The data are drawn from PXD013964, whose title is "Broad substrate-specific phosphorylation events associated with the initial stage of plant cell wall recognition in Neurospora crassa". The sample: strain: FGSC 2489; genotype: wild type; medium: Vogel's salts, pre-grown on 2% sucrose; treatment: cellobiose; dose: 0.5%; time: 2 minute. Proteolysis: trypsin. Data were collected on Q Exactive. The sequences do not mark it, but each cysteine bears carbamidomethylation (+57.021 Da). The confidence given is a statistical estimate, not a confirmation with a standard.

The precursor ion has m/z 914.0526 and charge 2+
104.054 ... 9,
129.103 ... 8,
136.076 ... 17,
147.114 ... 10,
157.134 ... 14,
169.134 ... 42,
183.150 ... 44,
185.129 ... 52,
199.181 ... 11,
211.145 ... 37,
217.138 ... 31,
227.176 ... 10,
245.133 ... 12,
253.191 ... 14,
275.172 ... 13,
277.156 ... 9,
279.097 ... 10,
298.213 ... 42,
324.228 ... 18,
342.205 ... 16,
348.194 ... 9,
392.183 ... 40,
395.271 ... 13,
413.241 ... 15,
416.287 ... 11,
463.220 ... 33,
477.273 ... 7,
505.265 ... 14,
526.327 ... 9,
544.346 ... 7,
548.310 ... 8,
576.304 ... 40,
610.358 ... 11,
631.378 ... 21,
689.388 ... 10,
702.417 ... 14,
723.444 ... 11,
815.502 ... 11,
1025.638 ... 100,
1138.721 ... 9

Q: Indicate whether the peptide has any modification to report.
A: None to report.

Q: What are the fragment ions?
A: y1 +K at 147.114, y4 +LGV at 416.287, y5 +Q at 544.346, y6 +S at 631.378, y7 +A at 702.417, y8 +L at 815.502, y10 +PL at 1025.638, y11 +I at 1138.721, b2 +LA at 185.129, b3 +I at 298.213, b5 +ID at 526.327, b6 +Y at 689.388, y1-H2O at 129.103, a2 at 157.134, int(IP-CO) at 183.150, int(II-CO) at 199.181, int(IP) at 211.145, int(II) at 227.176, int(YI) at 277.156, int(DY) at 279.097, int(IPL) at 324.228, int(IID) at 342.205, int(IDY) at 392.183, int(AIID) at 413.241, int(IIDY) at 505.265, int(PLLASQ) at 610.358, Y immonium at 136.076

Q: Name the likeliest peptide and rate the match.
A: LAIIDYIPLLASQLGVK (prob. 0.99)

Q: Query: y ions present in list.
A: y1, y4, y5, y6, y7, y8, y10 and y11.

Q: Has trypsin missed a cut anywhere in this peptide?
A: None.

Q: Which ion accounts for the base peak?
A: The peak at m/z 1025.638 belongs to y10, i.e. the last 10 residues (PLLASQLGVK), charge 1+.